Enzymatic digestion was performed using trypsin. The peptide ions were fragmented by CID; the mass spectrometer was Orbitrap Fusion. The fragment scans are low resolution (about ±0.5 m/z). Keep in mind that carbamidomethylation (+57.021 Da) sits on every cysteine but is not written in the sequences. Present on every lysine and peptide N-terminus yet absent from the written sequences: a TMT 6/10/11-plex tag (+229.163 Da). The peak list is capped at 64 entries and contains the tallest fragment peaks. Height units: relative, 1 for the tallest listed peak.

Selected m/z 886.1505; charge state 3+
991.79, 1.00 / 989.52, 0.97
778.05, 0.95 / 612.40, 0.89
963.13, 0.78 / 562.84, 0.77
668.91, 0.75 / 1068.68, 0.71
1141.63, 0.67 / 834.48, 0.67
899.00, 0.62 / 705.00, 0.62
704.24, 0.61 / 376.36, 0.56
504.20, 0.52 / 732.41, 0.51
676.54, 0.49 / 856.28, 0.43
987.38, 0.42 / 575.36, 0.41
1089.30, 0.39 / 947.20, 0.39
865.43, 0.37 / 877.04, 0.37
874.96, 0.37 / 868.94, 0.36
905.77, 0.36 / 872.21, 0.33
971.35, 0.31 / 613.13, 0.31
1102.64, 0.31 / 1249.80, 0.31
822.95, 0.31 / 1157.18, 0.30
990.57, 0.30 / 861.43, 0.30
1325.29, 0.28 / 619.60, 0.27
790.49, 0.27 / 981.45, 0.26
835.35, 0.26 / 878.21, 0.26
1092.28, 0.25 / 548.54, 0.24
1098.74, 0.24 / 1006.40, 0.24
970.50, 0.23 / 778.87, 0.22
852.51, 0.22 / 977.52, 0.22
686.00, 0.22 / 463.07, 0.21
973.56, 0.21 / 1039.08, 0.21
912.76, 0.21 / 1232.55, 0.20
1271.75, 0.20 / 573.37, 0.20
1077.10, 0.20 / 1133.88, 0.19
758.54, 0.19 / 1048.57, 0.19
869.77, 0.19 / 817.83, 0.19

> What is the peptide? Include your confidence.
NGADSEALHVLAFLQELNEK
Confidence: 0.99

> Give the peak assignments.
376.36 (y1); 562.84 (b9(2+)); 612.40 (b10(2+)); 668.91 (b11(2+)); 704.24 (b12(2+)); 732.41 (y4); 778.05 (b13(2+)); 834.48 (b14(2+)); 861.43 (y5); 963.13 (b16(2+)); 970.50 (b8-17); 987.38 (b8); 989.52 (y6); 990.57 (y6 iso1); 1102.64 (y7); 1157.18 (y19(2+)); 1232.55 (y8-17); 1249.80 (y8)

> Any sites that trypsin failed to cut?
No missed cleavages.

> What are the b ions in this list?
b8, b9, b10, b11, b12, b13, b14 and b16.

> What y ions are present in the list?
y1, y4, y5, y6, y7, y8 and y19.

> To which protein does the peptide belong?
Interferon-induced protein with tetratricopeptide repeats 2 (IFIT2, P09913), residues 426 to 445.